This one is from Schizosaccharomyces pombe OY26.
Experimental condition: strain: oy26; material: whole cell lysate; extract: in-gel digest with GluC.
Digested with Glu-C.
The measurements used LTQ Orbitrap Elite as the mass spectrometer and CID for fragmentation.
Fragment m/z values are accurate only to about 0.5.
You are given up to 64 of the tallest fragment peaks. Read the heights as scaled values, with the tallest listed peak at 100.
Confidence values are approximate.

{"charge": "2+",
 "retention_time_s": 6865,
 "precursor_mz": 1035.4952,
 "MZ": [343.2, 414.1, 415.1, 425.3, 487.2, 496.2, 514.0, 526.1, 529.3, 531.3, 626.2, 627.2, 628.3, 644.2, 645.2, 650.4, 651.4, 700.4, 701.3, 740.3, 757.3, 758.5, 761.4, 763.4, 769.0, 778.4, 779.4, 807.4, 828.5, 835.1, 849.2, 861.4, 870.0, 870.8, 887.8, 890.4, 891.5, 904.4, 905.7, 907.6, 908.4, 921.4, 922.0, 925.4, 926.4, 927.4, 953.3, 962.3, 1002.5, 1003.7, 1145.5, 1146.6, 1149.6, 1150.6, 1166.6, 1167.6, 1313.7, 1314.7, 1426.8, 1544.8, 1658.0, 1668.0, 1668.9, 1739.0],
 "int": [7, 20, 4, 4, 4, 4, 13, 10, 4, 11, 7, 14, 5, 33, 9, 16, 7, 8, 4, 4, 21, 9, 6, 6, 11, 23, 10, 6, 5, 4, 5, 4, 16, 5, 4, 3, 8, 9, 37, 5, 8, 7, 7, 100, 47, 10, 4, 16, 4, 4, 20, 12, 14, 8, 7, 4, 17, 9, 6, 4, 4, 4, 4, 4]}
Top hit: [+42.0106]-ADNADDLFQIPKNFYKE (99%)
Modifications: acetylation on the N-terminus | Molecular formula: C94H136N22O31 | Calculated monoisotopic mass: 2068.9742 Da | Precursor error: +0.8 ppm | Bond coverage: 9 of 16 | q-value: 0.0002 | From protein: Probable protein transport protein Sec61 subunit gamma (sss1, Q09827) | Protein positions: 2-18 | Neutral mass: 2068.976 Da | Order not shown by the fragments: A1-D2, Q9-I10, N13-E17
Matched peaks: 343.2: b3, 414.1: b4, 415.1: b4 M+1, 626.2: b6-H2O, 627.2: b6-NH3, 628.3: b6-NH3 M+1, 644.2: b6, 645.2: b6 M+1, 700.4: y5, 701.3: y5 M+1, 740.3: b7-NH3, 757.3: b7, 828.5: y6, 904.4: b8, 908.4: y7-NH3, 921.4: y15(2+), 925.4: y7, 926.4: y7 M+1, 1145.5: b10, 1146.6: b10 M+1, 1149.6: y9-NH3, 1150.6: y9-NH3 M+1, 1166.6: y9, 1167.6: y9 M+1, 1313.7: y10, 1314.7: y10 M+1, 1426.8: y11